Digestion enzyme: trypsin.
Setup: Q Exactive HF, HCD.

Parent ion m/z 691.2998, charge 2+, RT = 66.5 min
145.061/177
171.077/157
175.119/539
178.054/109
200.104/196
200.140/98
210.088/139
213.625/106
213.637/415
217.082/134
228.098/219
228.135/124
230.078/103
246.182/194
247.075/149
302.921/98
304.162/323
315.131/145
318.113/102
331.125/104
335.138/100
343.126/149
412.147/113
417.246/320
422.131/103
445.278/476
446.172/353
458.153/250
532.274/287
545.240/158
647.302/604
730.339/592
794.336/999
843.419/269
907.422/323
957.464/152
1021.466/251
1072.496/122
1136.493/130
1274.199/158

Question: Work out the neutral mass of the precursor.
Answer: In daltons, 1380.585, from (m/z − 1.00728) × 2.

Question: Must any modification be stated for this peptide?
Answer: Yes, the peptide is modified: oxidation on M7.

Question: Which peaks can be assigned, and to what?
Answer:
mz,ion
175.119,y1 +R
304.162,y2 +E
417.246,y3 +I
532.274,y4 +D
647.302,y5 +D
794.336,y6 +M(+15.99)
907.422,y7 +L
1021.466,y8 +N
1136.493,y9 +D
145.061,b2 +GS
730.339,y6-CH4SO
843.419,y7-CH4SO
957.464,y8-CH4SO
1072.496,y9-CH4SO
228.098,b3-H2O
343.126,b4-H2O
458.153,b5-NH3
200.140,internal-NL-CO
217.082,internal-TD
228.135,internal-NL
230.078,internal-DN
331.125,internal-TDN

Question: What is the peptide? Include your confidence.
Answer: GSTDNLM(+15.99)DDIER
How sure: 99%
Also possible: none

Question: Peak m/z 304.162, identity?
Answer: m/z 304.162 is labelled y2, which refers to the last 2 residues (ER), charge 1+.

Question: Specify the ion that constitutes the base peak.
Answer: mz=794.336; ion=y6; description=the last 6 residues (MDDIER), charge 1+

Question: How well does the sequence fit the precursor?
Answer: Since the calculated m/z is 691.2986, the error works out to +1.7 ppm.